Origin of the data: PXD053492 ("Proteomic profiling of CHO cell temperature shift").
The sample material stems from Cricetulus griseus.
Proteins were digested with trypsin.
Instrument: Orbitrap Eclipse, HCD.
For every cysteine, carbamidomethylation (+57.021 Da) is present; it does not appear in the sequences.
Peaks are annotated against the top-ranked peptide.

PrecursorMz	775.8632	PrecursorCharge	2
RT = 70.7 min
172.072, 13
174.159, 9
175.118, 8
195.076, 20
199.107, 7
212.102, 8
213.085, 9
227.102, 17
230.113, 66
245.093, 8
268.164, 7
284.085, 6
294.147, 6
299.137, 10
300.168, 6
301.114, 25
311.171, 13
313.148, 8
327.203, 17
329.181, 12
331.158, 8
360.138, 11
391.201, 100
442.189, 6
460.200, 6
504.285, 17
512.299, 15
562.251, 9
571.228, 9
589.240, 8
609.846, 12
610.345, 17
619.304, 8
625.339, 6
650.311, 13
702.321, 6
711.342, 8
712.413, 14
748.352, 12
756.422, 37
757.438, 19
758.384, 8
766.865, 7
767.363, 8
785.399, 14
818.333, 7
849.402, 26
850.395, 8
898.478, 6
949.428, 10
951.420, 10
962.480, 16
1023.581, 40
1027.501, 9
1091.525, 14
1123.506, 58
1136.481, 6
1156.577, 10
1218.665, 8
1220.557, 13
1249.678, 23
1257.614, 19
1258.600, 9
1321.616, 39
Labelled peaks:
294.147 y2 +M[Oxidation]K
391.201 y3 +P
504.285 y4 +I
619.304 y5 +D
748.352 y6 +E
849.402 y7 +T
962.480 y8 +I
1091.525 y9 +E
1220.557 y10 +E
1321.616 y11 +T
230.113 b2 +TQ
331.158 b3 +T
460.200 b4 +E
589.240 b5 +E
702.321 b6 +I
327.203 y3-64
785.399 y7-64
898.478 y8-64
1257.614 y11-64
212.102 b2-18
213.085 b2-17
313.148 b3-18
442.189 b4-18
571.228 b5-18
766.865 parent-18^2
767.363 parent-17^2
245.093 int(PM[Oxidation])
360.138 int(TEE)
Match: TQTEEITEDIPM[Oxidation]K [99%]
Precursor error: -4.1 ppm | Matched intensity: 48% | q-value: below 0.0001 | Protein's organism: Cricetulus griseus | Precursor neutral mass: 1549.712 Da | Order not shown by the fragments: T1-Q2, M12-K13